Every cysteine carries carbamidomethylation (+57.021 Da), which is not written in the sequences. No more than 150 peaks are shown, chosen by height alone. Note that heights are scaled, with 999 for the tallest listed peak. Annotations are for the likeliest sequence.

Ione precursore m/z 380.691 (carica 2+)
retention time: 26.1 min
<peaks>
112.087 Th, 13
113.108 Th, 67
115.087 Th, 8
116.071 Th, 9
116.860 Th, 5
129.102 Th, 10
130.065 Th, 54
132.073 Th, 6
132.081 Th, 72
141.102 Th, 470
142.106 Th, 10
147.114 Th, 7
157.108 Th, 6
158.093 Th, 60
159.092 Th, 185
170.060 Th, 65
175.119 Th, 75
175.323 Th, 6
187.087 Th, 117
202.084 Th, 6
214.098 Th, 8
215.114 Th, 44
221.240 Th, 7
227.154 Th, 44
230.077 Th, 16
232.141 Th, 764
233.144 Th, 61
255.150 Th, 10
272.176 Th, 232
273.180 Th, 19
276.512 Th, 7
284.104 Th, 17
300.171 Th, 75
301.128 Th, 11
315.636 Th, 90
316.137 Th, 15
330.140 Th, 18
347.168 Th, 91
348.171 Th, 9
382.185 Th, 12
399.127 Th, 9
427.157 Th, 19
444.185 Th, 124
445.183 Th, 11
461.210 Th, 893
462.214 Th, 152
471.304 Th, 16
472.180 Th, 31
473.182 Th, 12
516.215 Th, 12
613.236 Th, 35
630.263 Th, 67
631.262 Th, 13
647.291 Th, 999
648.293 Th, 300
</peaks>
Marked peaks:
- 112.09: immonium R-NH3
- 157.11: y1-H2O
- 158.09: y1-NH3
- 159.09: immonium W
- 175.12: y1
- 202.08: int(ND-CO)
- 215.11: y2-NH3
- 230.08: int(ND)
- 232.14: y2
- 233.14: y2+i
- 272.18: a2
- 273.18: a2+i
- 300.17: b2
- 301.13: int(WN)
- 315.64: y5-NH3(2+)
- 316.14: y5-NH3(2+)+i
- 330.14: y3-NH3
- 347.17: y3
- 348.17: y3+i
- 444.19: y4-NH3
- 461.21: y4
- 462.21: y4+i
- 473.18: int(WNDG)
- 630.26: y5-NH3
- 631.26: y5-NH3+i
- 647.29: y5
- 648.29: y5+i
Leading candidate: IWNDGR
Match probability: 80%
Alternative assignments: LWNDGR (20%)
The sequence fits with Ile and with Leu.

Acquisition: The analysed material came from Homo sapiens. Digest: trypsin. Method used for fragmentation: HCD.